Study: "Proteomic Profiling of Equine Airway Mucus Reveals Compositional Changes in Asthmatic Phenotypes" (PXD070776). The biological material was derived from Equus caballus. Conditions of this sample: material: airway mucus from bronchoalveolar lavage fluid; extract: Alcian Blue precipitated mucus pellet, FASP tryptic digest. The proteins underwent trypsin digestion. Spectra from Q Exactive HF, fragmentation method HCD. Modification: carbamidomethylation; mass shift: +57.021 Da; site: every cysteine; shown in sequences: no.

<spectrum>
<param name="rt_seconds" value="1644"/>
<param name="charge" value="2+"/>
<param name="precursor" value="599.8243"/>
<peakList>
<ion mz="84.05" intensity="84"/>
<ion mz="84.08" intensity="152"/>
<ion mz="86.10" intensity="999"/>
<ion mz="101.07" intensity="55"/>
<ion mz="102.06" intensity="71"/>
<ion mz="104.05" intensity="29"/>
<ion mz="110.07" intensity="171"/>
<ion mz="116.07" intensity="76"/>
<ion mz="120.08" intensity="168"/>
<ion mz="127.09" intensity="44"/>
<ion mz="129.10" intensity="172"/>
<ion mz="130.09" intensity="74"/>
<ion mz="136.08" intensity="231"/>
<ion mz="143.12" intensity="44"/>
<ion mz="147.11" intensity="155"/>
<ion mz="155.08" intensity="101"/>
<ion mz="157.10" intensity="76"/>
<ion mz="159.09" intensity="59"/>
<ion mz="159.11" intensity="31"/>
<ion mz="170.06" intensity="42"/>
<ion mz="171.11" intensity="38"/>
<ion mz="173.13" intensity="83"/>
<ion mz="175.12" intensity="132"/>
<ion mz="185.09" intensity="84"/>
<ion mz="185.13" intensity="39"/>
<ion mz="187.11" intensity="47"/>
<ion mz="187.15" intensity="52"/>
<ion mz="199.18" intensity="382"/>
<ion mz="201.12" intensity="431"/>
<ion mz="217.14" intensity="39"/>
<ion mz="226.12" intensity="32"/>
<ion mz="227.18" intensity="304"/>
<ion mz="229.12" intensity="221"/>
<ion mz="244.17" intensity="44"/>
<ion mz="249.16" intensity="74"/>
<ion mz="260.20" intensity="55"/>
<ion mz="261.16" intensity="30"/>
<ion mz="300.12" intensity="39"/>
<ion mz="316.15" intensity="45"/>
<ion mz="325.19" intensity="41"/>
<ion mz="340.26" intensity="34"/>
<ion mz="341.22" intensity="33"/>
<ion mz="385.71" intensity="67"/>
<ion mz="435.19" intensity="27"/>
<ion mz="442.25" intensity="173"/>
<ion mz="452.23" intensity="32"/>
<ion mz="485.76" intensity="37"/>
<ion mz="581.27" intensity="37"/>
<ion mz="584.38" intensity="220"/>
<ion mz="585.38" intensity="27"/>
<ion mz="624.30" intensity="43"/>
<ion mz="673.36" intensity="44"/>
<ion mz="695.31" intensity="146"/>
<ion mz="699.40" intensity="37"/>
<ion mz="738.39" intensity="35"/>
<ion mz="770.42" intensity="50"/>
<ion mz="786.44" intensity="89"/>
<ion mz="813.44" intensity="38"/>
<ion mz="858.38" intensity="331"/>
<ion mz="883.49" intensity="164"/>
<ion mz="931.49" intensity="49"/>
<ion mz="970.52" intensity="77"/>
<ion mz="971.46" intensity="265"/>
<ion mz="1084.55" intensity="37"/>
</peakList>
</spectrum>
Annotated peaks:
- 147.11: y1 +K
- 260.20: y2 +L
- 584.38: y5 +PQV
- 699.40: y6 +D
- 786.44: y7 +S
- 883.49: y8 +P
- 442.25: y8^2
- 970.52: y9 +S
- 485.76: y9^2
- 229.12: b2 +DL
- 316.15: b3 +S
- 129.10: y1-H2O
- 130.09: y1-NH3
- 201.12: a2
- 300.12: int(PSD)
- 325.19: int(PQV)
- 341.22: int(QVL)
- 624.30: int(PSDPQV)
- 84.05: imm(Q-NH3)
- 84.08: imm(K-NH3)
- 86.10: imm(L/I)
- 101.07: imm(Q)
Best match: DLSPSDPQVLK
Confidence in the match: 0.99
Calculated monoisotopic mass: 1197.6241 Da | Matched intensity: 48% | Taxon: Equus caballus | Precursor neutral mass: 1197.634 Da